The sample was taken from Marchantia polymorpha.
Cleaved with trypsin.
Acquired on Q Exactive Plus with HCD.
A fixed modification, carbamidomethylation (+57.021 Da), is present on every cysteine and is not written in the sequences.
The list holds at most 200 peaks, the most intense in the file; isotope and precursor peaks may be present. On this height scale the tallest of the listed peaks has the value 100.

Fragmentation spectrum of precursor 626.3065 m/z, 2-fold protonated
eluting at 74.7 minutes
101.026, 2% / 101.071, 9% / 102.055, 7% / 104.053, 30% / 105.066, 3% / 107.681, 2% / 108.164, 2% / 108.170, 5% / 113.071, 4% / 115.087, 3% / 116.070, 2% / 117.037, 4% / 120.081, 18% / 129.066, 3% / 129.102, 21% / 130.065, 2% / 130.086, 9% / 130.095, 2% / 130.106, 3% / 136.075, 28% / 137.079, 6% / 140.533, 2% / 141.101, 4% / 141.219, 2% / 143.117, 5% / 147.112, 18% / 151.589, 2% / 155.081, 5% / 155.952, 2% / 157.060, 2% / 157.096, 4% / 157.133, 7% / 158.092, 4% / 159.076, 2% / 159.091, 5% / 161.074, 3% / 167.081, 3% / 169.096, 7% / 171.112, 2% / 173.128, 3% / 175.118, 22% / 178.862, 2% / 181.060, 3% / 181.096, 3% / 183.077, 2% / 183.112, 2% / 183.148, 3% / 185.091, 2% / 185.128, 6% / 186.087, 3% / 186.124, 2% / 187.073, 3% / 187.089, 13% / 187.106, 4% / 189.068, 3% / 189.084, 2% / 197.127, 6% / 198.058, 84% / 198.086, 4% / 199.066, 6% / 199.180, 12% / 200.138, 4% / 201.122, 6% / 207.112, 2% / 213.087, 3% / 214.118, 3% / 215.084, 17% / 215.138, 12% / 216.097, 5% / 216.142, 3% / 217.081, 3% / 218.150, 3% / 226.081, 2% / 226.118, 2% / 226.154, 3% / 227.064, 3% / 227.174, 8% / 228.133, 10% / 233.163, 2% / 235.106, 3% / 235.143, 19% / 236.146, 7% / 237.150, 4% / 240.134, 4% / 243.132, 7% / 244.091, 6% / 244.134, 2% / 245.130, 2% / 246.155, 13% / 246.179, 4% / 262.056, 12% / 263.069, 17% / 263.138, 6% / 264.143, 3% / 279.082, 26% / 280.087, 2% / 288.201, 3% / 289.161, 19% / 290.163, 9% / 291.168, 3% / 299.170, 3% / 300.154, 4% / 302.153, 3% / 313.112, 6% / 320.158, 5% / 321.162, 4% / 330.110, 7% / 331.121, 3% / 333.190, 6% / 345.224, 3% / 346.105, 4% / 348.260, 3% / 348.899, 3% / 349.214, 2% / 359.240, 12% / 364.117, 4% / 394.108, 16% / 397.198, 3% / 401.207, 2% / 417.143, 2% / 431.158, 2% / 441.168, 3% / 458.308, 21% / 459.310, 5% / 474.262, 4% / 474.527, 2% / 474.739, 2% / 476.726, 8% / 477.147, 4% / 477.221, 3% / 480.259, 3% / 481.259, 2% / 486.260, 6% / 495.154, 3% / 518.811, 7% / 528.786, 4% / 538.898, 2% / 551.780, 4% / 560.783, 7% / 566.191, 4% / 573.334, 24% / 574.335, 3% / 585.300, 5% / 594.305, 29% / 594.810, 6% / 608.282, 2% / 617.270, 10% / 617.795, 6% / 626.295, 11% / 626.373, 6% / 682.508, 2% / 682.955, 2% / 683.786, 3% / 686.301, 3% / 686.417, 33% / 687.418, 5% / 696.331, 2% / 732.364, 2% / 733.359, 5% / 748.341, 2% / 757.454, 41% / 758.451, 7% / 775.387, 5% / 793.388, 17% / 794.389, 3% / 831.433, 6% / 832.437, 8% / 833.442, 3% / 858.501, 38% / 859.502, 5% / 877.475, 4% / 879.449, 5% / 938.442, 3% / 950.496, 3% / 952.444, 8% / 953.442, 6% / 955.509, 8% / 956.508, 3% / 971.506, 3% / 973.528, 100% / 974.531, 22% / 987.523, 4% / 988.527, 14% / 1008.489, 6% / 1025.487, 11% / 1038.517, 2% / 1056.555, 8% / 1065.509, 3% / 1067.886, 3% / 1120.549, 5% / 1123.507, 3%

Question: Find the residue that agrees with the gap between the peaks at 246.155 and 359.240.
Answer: The spacing of 113.085 matches leucine or isoleucine (L/I), whose residue mass is 113.084.

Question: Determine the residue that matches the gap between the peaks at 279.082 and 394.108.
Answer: They sit 115.026 apart, and that matches aspartate (D) (residue mass 115.027).

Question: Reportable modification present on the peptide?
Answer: Yes, the peptide carries oxidation on M2.

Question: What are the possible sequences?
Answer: MM(ox)DTALDVLAR
Certainty: 98%

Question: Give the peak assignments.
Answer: 175.118 is y1; 246.155 is y2; 359.240 is y3; 458.308 is y4; 573.334 is y5; 686.417 is y6; 757.454 is y7; 858.501 is y8; 973.528 is y9; 560.783 is y10^2+; 279.082 is b2; 394.108 is b3; 495.154 is b4; 566.191 is b5; 158.092 is y1-NH3; 955.509 is y9-H2O; 528.786 is y10-CH4SO^2+; 551.780 is y10-H2O^2+; 215.084 is b2-CH4SO; 330.110 is b3-CH4SO; 431.158 is b4-CH4SO; 477.147 is b4-H2O; 594.305 is p-CH4SO^2+; 617.795 is p-NH3^2+; 300.154 is int(ALD); 346.105 is int(M(ox)DT-H2O); 364.117 is int(M(ox)DT); 104.053 is immonium M; 280.087 is b2 M+1; 459.310 is y4 M+1; 574.335 is y5 M+1; 594.810 is p-CH4SO^2+ M+1; 687.418 is y6 M+1; 758.451 is y7 M+1; 859.502 is y8 M+1; 956.508 is y9-H2O M+1; 974.531 is y9 M+1

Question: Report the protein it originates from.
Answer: Ribosome-recycling factor, chloroplastic (AXG93_1913s1700, A0A176WIM2), residues 129 to 139 (shared; other genes: 1).

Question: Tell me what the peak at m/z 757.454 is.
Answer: Peak at m/z 757.454, assigned y7: the last 7 residues (ALDVLAR), charge 1+.

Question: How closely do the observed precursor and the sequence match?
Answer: Theory gives m/z 626.3072; the error is then -1.2 ppm.

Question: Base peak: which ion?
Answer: At m/z 973.528: y9, corresponding to the last 9 residues (DTALDVLAR), charge 1+.